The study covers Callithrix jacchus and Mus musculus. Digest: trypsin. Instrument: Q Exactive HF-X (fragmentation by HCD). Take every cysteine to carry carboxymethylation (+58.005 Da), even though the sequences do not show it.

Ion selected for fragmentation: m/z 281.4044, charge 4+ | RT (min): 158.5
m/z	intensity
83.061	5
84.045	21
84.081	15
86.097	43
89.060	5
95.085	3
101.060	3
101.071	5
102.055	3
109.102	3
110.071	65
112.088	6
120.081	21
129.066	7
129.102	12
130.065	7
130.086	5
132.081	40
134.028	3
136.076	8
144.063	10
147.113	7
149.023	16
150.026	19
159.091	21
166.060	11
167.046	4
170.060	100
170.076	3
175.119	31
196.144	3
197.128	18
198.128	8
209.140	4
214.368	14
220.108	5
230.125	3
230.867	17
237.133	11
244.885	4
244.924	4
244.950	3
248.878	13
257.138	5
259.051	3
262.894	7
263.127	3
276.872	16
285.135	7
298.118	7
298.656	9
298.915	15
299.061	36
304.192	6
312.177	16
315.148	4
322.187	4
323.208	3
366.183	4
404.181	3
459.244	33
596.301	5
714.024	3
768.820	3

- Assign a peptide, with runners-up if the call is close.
  WQIVHFHR
Match confidence: 0.99

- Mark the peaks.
  * 84.045 = imm. Q-NH3
* 86.097 = imm. L/I
* 101.071 = imm. Q
* 110.071 = imm. H
* 112.088 = imm. R-NH3
* 120.081 = imm. F
* 159.091 = imm. W
* 175.119 = y1
* 230.125 = y3(2+)
* 298.118 = b2-NH3
* 298.656 = y4(2+)
* 312.177 = y2
* 315.148 = b2
* 459.244 = y3
* 596.301 = y4

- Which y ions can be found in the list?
  y1, y2, y3 and y4.

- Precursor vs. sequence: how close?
  Error in ppm: +0.2 (calculated m/z 281.4043).